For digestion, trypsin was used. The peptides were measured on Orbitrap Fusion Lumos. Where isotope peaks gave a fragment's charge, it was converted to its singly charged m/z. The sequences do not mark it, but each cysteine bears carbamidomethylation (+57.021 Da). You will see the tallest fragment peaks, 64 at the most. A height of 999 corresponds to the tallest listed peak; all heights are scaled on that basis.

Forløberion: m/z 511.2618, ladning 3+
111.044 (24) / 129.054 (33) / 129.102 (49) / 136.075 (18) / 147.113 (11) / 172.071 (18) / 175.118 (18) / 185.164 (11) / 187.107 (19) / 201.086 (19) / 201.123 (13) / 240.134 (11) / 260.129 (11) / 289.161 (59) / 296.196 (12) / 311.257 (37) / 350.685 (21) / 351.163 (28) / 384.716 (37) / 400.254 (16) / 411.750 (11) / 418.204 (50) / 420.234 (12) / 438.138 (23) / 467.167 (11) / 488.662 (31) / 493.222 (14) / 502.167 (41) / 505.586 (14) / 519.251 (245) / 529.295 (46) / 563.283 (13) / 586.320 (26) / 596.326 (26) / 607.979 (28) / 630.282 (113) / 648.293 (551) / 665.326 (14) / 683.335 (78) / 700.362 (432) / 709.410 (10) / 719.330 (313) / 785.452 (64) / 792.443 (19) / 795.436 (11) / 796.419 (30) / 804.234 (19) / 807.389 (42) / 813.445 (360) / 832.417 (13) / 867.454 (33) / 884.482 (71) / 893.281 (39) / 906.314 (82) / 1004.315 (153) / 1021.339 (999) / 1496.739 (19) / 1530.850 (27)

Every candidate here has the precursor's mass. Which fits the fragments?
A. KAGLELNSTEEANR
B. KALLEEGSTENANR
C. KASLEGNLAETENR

Candidate C: KASLEGNLAETENR. Matched b and y ions per candidate: 4 for A, 2 for B and 15 for C.

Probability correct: 0.99
Peak assignments: 172.07 = internal GN | 175.12 = y1 | 201.09 = internal AE | 201.12 = internal SL | 260.13 = y4++ | 289.16 = y2 | 350.69 = b7++ | 351.16 = y6-H2O++ | 400.25 = b4 | 418.20 = y3 | 505.59 = precursor-NH3+++ | 519.25 = y4 | 529.30 = b5 | 586.32 = b6 | 630.28 = y5-H2O | 648.29 = y5 | 683.34 = b7-NH3 | 700.36 = b7 | 719.33 = y6 | 785.45 = a8 | 795.44 = b8-H2O | 796.42 = b8-NH3 | 813.45 = b8 | 832.42 = y7 | 867.45 = b9-NH3 | 884.48 = b9